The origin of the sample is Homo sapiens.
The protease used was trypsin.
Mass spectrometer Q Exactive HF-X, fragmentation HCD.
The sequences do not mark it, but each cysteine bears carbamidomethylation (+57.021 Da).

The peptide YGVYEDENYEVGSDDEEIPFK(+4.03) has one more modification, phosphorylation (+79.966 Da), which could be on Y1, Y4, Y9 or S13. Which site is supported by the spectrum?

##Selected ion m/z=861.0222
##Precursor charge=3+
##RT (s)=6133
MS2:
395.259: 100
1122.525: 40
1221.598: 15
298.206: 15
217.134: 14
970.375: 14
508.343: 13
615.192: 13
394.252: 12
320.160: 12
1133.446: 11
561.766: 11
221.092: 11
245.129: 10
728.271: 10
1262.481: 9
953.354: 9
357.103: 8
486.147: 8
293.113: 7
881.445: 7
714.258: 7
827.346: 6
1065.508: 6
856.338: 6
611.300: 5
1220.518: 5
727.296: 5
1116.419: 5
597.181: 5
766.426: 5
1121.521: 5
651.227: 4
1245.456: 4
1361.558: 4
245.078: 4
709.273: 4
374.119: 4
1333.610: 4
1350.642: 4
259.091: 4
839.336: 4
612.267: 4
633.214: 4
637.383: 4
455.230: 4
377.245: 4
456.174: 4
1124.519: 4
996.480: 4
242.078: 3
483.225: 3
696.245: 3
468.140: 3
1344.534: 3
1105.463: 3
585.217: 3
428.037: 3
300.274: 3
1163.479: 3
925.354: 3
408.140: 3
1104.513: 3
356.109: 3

Assigned site S13: YGVYEDENYEVGS(+79.97)DDEEIPFK(+4.03). The signal assigned to b9 at 1133.446, y10 at 1220.518 and b10 at 1262.481 is compatible with S13 and not with Y9. b8 at 970.375, b9 at 1133.446 and b10 at 1262.481 will fit S13 but will not fit Y4. Checked against b3 at 320.160, b8 at 970.375 and b9 at 1133.446: S13 fits, no fit for Y1.

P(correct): 99%
Identified fragments: internal PF-CO = 217.134, b2 = 221.092, internal ED = 245.078, internal PF = 245.129, internal EE = 259.091, internal YE = 293.113, y2 = 298.206, b3 = 320.160, internal EDE-H2O = 356.109, internal EDE = 374.119, y3-H2O = 377.245, y3 = 395.259, internal YED = 408.140, a4 = 455.230, b4 = 483.225, y4 = 508.343, y10-H3PO4++ = 561.766, y11-H3PO4++ = 611.300, b5 = 612.267, y5 = 637.383, b6-H2O = 709.273, b6 = 727.296, y6 = 766.426, b7 = 856.338, y7 = 881.445, b8-NH3 = 953.354, b8 = 970.375, y8 = 996.480, y9-H3PO4 = 1065.508, b9-NH3 = 1116.419, y10-H3PO4 = 1122.525, b9 = 1133.446, y9 = 1163.479, y10 = 1220.518, y11-H3PO4 = 1221.598, b10-NH3 = 1245.456, b10 = 1262.481, b11-NH3 = 1344.534, y12-H3PO4 = 1350.642, b11 = 1361.558